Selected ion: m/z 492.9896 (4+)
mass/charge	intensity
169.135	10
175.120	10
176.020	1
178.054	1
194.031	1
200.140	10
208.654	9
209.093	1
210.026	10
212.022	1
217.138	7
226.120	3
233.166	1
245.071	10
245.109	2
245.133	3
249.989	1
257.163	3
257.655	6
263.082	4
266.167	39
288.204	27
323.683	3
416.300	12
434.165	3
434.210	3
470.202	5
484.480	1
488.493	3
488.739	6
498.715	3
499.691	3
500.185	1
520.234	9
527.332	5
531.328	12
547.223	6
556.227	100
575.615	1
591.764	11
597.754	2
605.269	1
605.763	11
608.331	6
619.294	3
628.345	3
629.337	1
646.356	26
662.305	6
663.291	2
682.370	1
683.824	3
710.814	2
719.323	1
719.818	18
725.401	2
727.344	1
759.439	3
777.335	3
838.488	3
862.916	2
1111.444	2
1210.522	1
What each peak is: 175.120 (y(1)) | 200.140 (y(3)-NH3 2+) | 208.654 (y(3) 2+) | 217.138 (a(2)) | 245.133 (b(2)) | 257.163 (y(4)-H2O 2+) | 257.655 (y(4)-NH3 2+) | 266.167 (y(4) 2+) | 288.204 (y(2)) | 323.683 (y(5) 2+) | 416.300 (y(3)) | 488.493 (precursor-H2O 4+) | 488.739 (precursor-NH3 4+) | 531.328 (y(4)) | 575.615 (y(16) 3+) | 619.294 (y(17) 3+) | 628.345 (y(5)-H2O) | 646.356 (y(5)) | 727.344 (y(13) 2+) | 759.439 (y(6)) | 862.916 (y(16) 2+) | 1111.444 (b(11)) | 1210.522 (b(12))
Proposed sequence: LMASLAAQDGDVIDDKLR with a calcium ion in place of two protons (+37.947 Da) (unlocalised) [fairly confident]
Neutral mass: 1967.929 Da

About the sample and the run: Cleaved with trypsin. Instrument | Q Exactive.